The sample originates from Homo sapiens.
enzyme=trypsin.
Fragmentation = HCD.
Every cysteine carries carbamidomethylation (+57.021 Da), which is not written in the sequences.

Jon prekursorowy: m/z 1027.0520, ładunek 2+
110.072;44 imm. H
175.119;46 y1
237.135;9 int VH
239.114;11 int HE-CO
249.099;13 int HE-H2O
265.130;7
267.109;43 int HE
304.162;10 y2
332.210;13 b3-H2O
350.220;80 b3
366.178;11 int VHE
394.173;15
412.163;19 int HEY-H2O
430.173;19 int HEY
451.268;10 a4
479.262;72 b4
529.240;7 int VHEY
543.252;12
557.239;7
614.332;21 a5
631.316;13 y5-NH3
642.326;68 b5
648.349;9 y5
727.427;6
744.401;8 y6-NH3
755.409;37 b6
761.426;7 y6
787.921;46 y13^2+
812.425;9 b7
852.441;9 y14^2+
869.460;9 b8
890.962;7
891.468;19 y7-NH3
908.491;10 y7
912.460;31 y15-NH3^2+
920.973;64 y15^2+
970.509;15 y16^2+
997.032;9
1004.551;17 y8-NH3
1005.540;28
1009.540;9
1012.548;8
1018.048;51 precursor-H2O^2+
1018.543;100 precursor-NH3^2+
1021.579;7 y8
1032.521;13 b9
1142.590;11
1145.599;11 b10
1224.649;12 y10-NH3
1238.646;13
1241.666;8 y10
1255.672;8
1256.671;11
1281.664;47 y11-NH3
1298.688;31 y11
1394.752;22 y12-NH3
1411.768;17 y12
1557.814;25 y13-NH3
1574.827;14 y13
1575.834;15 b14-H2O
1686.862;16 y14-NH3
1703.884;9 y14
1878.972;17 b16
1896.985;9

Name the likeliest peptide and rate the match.
IVHEYIGGYIFLSTRER
Conf.: 0.99

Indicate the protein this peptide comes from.
Fermitin family homolog 3 (FERMT3, Q86UX7), residues 630 to 646.

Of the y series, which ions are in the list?
y1, y2, y5, y6, y7, y8, y10, y11, y12, y13, y14, y15 and y16.

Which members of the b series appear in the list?
b3, b4, b5, b6, b7, b8, b9, b10 and b16.